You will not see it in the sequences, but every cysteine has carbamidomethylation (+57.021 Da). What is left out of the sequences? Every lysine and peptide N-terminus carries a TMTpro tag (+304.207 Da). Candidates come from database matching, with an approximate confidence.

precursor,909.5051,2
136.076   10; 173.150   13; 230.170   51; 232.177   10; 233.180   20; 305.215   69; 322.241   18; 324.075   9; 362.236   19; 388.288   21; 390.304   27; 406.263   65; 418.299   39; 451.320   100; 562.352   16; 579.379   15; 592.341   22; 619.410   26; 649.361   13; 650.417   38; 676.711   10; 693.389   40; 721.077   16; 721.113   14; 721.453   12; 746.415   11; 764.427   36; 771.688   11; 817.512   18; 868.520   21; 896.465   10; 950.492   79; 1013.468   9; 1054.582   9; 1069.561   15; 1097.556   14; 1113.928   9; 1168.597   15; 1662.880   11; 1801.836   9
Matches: {"TWTAADFAAQK": "secure"}
Monoisotopic mass: 1816.9969 Da; Share of listed intensity explained: 60%; Bonds covered: 9 of 10; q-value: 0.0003; Neutral mass: 1816.996 Da; Residues the ladder does not order: A5-D6
Annotation: 305.215 (cleaved tag); 406.263 (b1); 451.320 (y1); 562.352 (y2-17); 579.379 (y2); 592.341 (b2); 650.417 (y3); 693.389 (b3); 721.453 (y4); 746.415 (b4-18); 764.427 (b4); 868.520 (y5); 950.492 (b6); 1054.582 (y7); 1069.561 (a7); 1097.556 (b7); 1168.597 (b8)

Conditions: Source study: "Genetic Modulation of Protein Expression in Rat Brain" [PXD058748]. The sample was taken from Rattus norvegicus. The sample: material: whole brain. Proteins were cut into peptides with trypsin. Data were collected with HCD fragmentation on Orbitrap Fusion.